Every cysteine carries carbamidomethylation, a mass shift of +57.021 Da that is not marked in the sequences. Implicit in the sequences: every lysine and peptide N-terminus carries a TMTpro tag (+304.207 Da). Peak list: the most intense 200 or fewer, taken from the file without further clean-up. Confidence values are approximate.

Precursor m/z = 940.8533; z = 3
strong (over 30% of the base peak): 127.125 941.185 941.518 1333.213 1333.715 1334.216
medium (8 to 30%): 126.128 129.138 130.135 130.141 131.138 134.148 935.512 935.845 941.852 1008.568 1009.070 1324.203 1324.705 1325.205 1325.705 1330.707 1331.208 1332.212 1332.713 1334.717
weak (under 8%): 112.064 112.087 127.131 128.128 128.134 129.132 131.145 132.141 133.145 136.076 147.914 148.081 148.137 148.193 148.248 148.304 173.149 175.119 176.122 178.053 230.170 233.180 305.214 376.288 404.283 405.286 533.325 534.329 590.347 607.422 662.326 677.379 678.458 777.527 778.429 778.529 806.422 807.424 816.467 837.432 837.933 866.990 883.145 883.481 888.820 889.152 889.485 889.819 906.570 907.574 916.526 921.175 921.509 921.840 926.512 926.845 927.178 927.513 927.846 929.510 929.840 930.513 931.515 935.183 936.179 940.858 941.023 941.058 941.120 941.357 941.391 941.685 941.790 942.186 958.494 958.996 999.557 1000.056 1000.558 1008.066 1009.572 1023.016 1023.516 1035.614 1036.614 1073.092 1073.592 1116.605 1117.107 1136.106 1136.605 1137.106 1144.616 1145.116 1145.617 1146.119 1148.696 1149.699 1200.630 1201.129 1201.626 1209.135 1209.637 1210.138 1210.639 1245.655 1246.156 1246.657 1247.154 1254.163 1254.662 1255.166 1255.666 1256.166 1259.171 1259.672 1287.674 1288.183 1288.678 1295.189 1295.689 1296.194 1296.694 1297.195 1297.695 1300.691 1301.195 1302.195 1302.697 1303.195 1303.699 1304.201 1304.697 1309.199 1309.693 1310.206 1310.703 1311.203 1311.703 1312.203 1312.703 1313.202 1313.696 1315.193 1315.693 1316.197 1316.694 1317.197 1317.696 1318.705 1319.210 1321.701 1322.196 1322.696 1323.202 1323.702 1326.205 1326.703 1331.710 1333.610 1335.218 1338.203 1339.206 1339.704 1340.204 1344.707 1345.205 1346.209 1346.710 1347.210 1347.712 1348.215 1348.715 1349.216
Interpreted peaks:
- y1, 175.119
- y2, 607.422
- y3, 678.458
- y4, 777.527
- y5, 906.570
- y6, 1035.614
- y7, 1148.696
- y14++, 1008.066
- y17++, 1144.616
- y18++, 1209.135
- b1, 404.283
- b2, 533.325
- b3, 590.347
- b4, 677.379
- b5, 806.422
- y14-NH3++, 999.557
- y17-NH3++, 1136.106
- y18-NH3++, 1200.630
- b18-NH3++, 1315.193
- a1, 376.288
- a5, 778.429
- prec-NH3+++, 935.183
- immonium R-NH3, 112.087
- immonium Y, 136.076
- intact tag, 305.214
- reporter, 126.128
- reporter, 127.125
- reporter, 127.131
- reporter, 128.128
- reporter, 128.134
- reporter, 129.132
- reporter, 129.138
- reporter, 130.135
- reporter, 130.141
- reporter, 131.138
- reporter, 131.145
- reporter, 132.141
- reporter, 133.145
- reporter, 134.148
- y1 M+1, 176.122
- b1 M+1, 405.286
- b2 M+1, 534.329
- y4 M+1, 778.529
- b5 M+1, 807.424
- y5 M+1, 907.574
- y14-NH3++ M+1, 1000.056
- y14-NH3++ M+2, 1000.558
- y6 M+1, 1036.614
- y7 M+1, 1149.699
- y18-NH3++ M+1, 1201.129
- y18-NH3++ M+2, 1201.626
- b18-NH3++ M+1, 1315.693
- b18-NH3++ M+2, 1316.197
- b18-NH3++ M+3, 1316.694
Candidates:
1. VEGSEPSVTYYRLEEVAKR (confidence 99%)
Modified residues: only the fixed ones; Theoretical neutral mass: 2819.5315 Da; Matched intensity: 26%; Cleavages seen: 12 of 18; Protein: Cytochrome b5 type B (Cyb5b, Q9CQX2); Position in protein: 13-31; Species: Mus musculus; Order not fixed by the main ion series: P6-R12

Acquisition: The study covers Acyrthosiphon pisum and Mus musculus. Experimental condition: material: tissue membrane protein fraction (pooled TMT mix of six tissues); tmt channels: kidney, heart, brain, liver, brown adipose tissue, white adipose tissue (2 replicates each), tissue mixture; extract: SDC-ACE enriched de-palmitoylated peptides; method: TMTpro labelling, high pH RP fractionation, Orbitrap Exploris 480, HCD; fraction: high pH fraction 05. Peptides were generated by digestion with trypsin. The fragments were produced by HCD.